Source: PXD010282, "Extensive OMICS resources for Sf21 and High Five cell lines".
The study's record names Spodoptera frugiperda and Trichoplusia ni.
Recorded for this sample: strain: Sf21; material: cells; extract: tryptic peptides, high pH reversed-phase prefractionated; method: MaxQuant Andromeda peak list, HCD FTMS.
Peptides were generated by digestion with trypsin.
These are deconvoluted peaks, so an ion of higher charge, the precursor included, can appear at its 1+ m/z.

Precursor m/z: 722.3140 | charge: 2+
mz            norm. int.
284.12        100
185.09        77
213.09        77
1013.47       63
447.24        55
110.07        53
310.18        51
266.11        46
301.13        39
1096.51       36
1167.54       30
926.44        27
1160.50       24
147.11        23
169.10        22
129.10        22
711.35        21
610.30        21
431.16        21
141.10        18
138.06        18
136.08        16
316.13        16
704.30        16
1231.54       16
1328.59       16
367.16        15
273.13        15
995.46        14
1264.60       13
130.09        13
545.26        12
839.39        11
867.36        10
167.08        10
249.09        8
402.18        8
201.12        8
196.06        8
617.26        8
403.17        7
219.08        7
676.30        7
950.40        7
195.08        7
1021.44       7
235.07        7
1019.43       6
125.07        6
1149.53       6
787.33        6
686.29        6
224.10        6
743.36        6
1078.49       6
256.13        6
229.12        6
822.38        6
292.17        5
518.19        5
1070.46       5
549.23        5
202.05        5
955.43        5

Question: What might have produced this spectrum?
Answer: DPAM(ox)SSQTYHYK (firm)

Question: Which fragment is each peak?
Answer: 110.07 (imm(H)); 129.10 (y1-H2O); 130.09 (y1-NH3); 136.08 (imm(Y)); 141.10 (int. PA-CO); 147.11 (y1); 169.10 (int. PA); 185.09 (a2); 195.08 (b2-H2O); 213.09 (b2); 219.08 (int. AM(ox)); 235.07 (int. M(ox)S); 256.13 (a3); 266.11 (b3-H2O); 273.13 (int. YH-CO); 284.12 (b3); 292.17 (y2-H2O); 301.13 (int. YH); 310.18 (y2); 316.13 (int. PAM(ox)); 367.16 (b4-CH4SO); 402.18 (int. TYH); 431.16 (b4); 447.24 (y3); 518.19 (b5); 610.30 (y4); 711.35 (y5); 822.38 (y6-NH3); 926.44 (y7); 995.46 (y8-H2O); 1013.47 (y8); 1096.51 (y9-CH4SO); 1160.50 (y9); 1167.54 (y10-CH4SO); 1231.54 (y10); 1264.60 (y11-CH4SO); 1328.59 (y11)

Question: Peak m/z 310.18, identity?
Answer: That peak, m/z 310.18, is y2: the last 2 residues (YK), charge 1+.

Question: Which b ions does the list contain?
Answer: b2, b3, b4 and b5.

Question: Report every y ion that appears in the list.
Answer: y1, y2, y3, y4, y5, y7, y8, y9, y10 and y11.